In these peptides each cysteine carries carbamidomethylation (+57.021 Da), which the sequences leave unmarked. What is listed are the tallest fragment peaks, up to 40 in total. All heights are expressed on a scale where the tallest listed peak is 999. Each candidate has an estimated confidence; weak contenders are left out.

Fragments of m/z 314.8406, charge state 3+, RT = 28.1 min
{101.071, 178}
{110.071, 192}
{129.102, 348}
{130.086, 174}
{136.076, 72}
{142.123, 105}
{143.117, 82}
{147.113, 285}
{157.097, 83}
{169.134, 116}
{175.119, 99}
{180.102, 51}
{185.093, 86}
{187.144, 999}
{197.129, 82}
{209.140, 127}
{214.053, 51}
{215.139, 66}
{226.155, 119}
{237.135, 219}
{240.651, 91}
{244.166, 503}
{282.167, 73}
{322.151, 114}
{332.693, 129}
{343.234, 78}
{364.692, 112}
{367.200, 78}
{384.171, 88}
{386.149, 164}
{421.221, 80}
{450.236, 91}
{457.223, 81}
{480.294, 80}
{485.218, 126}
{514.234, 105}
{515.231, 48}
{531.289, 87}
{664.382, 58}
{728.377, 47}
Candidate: TITM[Oxidation]HVPK
Match probability: 99%
Theoretical neutral mass: 941.5004 Da | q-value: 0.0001 | Species: Bombyx mori | Precursor neutral mass: 941.500 Da | Residues whose order the peaks leave open: T1-I2, T3-M4
Assignments:
  110.07 imm(H)
  129.10 y(1)-H2O+
  130.09 y(1)-NH3+
  147.11 y(1)+
  187.14 a(2)+
  197.13 b(2)-H2O+
  209.14 internal HV-CO
  215.14 b(2)+
  226.16 y(2)-H2O+
  237.14 internal HV
  240.65 y(4)++
  244.17 y(2)+
  332.69 y(6)-CH4SO++
  343.23 y(3)+
  364.69 y(6)++
  384.17 internal M[Oxidation]HV
  386.15 internal TM[Oxidation]H
  480.29 y(4)+
  485.22 internal TM[Oxidation]HV
  664.38 y(6)-CH4SO+
  728.38 y(6)+

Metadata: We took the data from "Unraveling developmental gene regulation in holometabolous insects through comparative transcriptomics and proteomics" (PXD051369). The sample originates from Bombyx mori. Sample conditions: material: whole animal; time: egg, freshly laid (white); stage: egg. Digestion was done with trypsin. For these measurements the instrument was Orbitrap Exploris 480 and fragmentation was done by HCD.